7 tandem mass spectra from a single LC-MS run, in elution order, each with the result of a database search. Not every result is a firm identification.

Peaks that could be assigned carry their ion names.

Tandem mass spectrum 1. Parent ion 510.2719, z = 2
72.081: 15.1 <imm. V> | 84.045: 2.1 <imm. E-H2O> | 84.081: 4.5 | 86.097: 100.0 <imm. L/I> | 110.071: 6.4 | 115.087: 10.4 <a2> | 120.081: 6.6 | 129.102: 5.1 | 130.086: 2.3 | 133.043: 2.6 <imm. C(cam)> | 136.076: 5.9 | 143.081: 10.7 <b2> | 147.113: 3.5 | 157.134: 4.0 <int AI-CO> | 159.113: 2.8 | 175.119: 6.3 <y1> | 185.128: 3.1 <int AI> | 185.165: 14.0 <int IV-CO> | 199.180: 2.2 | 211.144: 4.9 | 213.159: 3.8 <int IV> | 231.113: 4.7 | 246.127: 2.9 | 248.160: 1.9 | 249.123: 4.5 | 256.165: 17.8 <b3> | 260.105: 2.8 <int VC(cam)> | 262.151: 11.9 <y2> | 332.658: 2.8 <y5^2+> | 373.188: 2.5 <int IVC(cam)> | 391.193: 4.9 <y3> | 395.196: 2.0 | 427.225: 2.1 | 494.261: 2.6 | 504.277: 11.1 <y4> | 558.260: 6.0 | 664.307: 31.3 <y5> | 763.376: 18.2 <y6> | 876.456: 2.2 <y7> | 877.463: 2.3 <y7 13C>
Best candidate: AAIVC(cam)LESR at M+1
Match probability: 0.99
Protein's organism: Dicentrarchus labrax
Neutral mass: 1018.529 Da (M+1 peak)
Residues the ladder does not order: none

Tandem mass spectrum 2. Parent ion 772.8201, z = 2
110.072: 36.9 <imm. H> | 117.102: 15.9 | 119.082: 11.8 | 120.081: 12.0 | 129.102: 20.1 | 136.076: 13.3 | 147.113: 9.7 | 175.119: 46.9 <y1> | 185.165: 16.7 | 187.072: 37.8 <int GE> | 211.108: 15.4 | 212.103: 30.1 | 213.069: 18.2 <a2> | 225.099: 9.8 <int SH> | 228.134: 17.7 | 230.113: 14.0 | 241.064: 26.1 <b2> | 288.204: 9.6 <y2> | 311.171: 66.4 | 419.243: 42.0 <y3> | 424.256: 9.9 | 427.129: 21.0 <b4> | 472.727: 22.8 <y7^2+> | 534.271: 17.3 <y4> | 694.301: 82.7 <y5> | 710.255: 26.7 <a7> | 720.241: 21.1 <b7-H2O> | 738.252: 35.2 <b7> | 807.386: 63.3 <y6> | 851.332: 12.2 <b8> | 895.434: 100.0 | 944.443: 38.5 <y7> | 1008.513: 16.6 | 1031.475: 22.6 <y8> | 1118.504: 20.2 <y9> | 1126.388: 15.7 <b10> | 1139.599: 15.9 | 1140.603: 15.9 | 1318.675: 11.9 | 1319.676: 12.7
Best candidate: C(pyrocam)PGESSHIC(cam)DMIR
Match probability: 0.75
Neutral mass: 1543.626 Da

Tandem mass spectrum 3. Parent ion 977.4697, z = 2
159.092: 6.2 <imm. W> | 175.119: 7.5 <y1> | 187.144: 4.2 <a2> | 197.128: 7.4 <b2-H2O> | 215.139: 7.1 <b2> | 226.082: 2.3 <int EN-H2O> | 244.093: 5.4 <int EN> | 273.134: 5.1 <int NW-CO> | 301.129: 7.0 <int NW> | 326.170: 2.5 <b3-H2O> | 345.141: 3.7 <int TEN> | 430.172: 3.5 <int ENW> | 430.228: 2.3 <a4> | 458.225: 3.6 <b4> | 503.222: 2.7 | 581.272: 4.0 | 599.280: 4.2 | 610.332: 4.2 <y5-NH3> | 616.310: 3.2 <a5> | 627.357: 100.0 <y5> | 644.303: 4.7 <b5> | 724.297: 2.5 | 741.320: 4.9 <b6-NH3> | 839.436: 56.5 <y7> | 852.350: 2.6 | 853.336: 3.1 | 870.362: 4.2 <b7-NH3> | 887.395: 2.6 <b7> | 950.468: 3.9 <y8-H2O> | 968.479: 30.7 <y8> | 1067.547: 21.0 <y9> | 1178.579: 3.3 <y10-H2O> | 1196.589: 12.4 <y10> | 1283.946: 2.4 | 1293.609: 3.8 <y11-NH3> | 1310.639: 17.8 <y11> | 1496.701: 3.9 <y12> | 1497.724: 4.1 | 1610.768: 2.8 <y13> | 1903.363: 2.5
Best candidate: LTENWNEVEPDPNQLR
Match probability: 0.99
Protein's organism: Dicentrarchus labrax
Neutral mass: 1952.925 Da
Specificity: one end was not made by the enzyme
Residues the ladder does not order: L1-T2, P10-D11, P12-L15

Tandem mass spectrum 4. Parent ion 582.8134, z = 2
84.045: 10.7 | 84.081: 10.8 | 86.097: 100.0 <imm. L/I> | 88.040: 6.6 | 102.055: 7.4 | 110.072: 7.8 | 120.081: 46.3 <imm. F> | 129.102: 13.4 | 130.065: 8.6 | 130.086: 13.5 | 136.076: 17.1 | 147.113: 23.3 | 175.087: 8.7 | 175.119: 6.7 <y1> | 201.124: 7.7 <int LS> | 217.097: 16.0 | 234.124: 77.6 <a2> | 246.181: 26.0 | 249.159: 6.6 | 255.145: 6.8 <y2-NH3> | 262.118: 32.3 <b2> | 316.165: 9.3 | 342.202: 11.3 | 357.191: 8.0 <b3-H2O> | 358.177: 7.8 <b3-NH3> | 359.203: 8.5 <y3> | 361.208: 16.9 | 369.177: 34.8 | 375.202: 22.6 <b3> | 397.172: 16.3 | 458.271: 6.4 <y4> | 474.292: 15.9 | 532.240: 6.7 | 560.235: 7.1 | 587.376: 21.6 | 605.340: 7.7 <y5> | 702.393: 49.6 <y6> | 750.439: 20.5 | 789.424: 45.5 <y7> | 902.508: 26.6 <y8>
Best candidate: NFLSPFVSPR at M+1
Match probability: 0.99
Neutral mass: 1163.612 Da (M+1 peak)
Residues the ladder does not order: N1-F2, S8-P9

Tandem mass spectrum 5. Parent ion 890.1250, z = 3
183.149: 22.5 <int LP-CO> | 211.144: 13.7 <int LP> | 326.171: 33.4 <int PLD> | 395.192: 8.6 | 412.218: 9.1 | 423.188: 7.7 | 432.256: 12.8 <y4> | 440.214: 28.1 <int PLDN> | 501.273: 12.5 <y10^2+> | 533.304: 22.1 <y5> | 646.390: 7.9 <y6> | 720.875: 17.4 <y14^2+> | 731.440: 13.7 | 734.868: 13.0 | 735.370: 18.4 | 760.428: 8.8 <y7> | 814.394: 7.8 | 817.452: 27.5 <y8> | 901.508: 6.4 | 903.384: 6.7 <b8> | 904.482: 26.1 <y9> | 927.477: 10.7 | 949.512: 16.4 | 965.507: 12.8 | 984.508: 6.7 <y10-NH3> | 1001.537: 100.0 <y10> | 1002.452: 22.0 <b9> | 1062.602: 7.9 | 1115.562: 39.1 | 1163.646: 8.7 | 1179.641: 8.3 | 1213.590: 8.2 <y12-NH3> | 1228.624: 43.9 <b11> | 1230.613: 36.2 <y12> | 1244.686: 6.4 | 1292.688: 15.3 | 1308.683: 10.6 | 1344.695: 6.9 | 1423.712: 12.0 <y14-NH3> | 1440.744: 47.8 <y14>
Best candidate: MGLN(deam)NKDEVLLPLDNPSGNITGTVR
Match probability: 0.45
Not ruled out: MGLNN(deam)KDEVLLPLDNPSGNITGTVR - 0.45
Protein's organism: Dicentrarchus labrax
Neutral mass: 2667.353 Da

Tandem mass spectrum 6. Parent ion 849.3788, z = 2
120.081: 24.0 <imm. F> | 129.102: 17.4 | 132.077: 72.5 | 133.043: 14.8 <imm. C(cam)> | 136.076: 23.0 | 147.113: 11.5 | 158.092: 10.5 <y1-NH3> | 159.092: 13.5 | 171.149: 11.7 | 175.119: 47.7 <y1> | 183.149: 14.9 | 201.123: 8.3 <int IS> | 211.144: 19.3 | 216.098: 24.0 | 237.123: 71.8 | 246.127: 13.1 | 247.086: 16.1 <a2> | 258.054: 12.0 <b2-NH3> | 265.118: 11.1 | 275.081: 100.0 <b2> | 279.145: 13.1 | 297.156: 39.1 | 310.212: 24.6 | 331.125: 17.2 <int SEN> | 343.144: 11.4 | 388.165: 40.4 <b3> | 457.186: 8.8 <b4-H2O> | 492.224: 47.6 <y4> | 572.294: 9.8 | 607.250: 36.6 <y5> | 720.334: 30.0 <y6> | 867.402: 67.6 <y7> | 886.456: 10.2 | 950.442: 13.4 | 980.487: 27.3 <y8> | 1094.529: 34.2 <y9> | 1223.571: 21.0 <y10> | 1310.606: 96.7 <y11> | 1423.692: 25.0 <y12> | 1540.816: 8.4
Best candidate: NC(cam)ISENLFIDMADR
Match probability: 0.90
Protein's organism: Dicentrarchus labrax
Neutral mass: 1696.743 Da
Residues the ladder does not order: N1-C2, M11-D13

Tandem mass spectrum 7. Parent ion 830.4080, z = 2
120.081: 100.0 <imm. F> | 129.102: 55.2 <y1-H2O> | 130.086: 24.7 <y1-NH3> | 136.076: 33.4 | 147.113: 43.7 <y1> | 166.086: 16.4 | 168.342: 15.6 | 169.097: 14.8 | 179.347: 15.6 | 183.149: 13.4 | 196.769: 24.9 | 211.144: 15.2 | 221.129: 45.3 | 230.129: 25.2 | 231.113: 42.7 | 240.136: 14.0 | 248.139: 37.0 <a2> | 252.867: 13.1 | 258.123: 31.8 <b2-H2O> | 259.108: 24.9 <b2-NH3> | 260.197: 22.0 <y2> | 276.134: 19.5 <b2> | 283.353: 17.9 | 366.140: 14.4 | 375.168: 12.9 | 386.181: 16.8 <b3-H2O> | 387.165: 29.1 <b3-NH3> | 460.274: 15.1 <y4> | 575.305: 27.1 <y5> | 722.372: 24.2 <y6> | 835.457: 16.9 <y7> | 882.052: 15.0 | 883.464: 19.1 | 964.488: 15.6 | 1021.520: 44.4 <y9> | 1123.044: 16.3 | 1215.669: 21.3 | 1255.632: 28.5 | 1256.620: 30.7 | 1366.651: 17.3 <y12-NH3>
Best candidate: QFQSFGELFDEAIK at M+1
Match probability: 0.99
Neutral mass: 1658.801 Da (M+1 peak)
Residues the ladder does not order: Q1-F2, Q3-F5, G6-E7, E11-A12

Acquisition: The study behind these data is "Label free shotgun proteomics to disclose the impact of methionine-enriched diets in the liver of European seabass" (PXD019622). The sample comes from Dicentrarchus labrax. Conditions of this sample: material: liver; time: 85 days of feeding. Cleavage enzyme: trypsin. Instrument | Q Exactive.